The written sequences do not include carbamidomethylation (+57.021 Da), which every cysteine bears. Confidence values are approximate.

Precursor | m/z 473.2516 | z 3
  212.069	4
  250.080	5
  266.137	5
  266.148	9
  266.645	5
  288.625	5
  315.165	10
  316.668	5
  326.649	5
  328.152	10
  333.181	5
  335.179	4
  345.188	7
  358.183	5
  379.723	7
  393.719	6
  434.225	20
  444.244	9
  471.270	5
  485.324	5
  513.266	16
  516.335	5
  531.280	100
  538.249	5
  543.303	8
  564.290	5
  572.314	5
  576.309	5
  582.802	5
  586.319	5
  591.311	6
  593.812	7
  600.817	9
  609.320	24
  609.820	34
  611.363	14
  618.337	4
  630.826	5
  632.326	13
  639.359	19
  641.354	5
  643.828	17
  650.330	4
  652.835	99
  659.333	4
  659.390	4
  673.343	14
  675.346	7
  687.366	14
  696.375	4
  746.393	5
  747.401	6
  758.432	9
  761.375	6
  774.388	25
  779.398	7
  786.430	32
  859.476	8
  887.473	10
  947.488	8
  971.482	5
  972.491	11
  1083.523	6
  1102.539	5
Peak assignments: 333.181 = y3, 434.225 = y4, 531.280 = y5, 632.326 = y6, 316.668 = y6^2+, 779.398 = y7, 947.488 = y9, 609.320 = y11^2+, 652.835 = y12^2+, 315.165 = b3, 471.270 = b4, 639.359 = b6, 786.430 = b7, 393.719 = b7^2+, 887.473 = b8, 444.244 = b8^2+, 513.266 = y5-18, 643.828 = y12-18^2+, 611.363 = a6, 758.432 = a7, 328.152 = internal PTE, 358.183 = internal SNR, 609.820 = y11^2+ M+1
Call: LSNRPAFTPTEGK
ID confidence: 99%
Other contenders: none in contention
PTMs: none
Monoisotopic mass: 1416.7361 Da
Mass error: -2.2 ppm
Backbone bonds with an ion: 9 of 12
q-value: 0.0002
Stretches of unproven order: P5-A6, E11-K13

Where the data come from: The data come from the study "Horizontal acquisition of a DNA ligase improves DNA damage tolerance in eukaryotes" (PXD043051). Source organism: Adineta vaga. Sample details: material: whole animal soluble protein extract. Peptides were generated by digestion with trypsin. Measurements were performed with timsTOF Pro as the instrument.